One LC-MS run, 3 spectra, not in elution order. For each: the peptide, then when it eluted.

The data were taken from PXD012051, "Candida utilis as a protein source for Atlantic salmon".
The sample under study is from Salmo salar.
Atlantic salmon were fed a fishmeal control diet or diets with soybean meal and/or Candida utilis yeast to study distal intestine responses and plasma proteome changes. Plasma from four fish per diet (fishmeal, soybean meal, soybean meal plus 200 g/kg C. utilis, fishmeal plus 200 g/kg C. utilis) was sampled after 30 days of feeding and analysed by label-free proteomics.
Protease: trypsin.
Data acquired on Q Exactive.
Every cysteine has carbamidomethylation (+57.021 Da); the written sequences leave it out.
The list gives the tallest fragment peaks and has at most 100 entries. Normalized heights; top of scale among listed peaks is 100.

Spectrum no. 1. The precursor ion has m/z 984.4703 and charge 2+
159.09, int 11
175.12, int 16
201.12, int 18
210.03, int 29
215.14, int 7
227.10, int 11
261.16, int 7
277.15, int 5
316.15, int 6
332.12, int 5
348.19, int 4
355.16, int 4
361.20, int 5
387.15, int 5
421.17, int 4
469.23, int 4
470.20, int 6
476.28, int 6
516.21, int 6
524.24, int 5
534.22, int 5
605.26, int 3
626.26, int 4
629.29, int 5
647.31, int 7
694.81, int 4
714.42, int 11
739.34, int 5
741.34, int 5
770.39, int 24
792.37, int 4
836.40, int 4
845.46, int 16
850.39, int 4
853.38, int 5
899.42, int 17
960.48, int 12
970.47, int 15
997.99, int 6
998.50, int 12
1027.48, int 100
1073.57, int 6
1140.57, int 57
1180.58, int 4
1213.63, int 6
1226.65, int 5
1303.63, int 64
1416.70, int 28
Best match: TTDSFLYLGAEYMSTIR - 0.99
Peak labels:
y1 175.12
TI internal 215.14
FL internal 261.16
LY internal 277.15
SFL internal 348.19
b4-H2O 387.15
GAEY internal 421.17
y4 476.28
b5-H2O 534.22
b6-H2O 647.31
y6 770.39
y7 899.42
y8 970.47
b9 998.50
y9 1027.48
y10 1140.57
y11 1303.63
y12 1416.70
Retention time: 128.1 min

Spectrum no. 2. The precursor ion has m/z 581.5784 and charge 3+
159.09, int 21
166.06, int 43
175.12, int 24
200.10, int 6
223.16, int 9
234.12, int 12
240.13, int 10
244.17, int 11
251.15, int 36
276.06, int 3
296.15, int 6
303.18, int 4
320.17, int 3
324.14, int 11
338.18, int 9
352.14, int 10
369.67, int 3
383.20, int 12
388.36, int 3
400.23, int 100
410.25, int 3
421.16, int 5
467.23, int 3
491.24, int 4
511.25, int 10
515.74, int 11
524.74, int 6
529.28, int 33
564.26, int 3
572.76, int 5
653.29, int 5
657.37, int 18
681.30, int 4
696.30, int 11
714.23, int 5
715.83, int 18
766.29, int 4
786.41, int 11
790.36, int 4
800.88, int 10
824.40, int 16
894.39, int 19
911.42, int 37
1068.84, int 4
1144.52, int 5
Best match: [Formyl]-HWSCDENEKEPGAR - 0.90
Peak labels:
W immonium 159.09
b1 166.06
y1 175.12
CD internal 276.06
y3 303.18
a2 324.14
b2 352.14
y4-NH3 383.20
y4 400.23
b3-H2O 421.16
y5-H2O 511.25
y5 529.28
y10-NH3++ 564.26
y10++ 572.76
y6 657.37
y12++ 696.30
b5 714.23
y7 786.41
y10 1144.52
Retention time: 30.2 min

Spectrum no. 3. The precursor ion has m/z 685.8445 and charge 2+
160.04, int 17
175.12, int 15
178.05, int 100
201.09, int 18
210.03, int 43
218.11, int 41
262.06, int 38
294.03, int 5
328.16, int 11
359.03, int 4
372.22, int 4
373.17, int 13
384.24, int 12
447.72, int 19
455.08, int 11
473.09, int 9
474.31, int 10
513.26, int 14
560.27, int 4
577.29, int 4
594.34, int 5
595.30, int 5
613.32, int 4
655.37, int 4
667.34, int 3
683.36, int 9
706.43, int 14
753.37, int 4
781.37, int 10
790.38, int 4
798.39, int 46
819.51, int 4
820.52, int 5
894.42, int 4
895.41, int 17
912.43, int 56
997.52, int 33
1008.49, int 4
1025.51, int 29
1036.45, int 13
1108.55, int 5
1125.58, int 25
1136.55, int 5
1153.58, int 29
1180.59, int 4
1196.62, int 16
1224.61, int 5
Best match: QVRPMADNLQAQ - 0.99
Peak labels:
y2-NH3 201.09
y2 218.11
y3-H2O 328.16
b3 384.24
b8-H2O++ 447.72
b9++ 513.26
b10++ 577.29
b5-NH3 595.30
a6 655.37
b6 683.36
b7-NH3 781.37
b7 798.39
b8-H2O 894.42
b8-NH3 895.41
b8 912.43
a9 997.52
b9-NH3 1008.49
b9 1025.51
a10 1125.58
b10-NH3 1136.55
b10 1153.58
a11 1196.62
b11 1224.61
Retention time: 41.0 min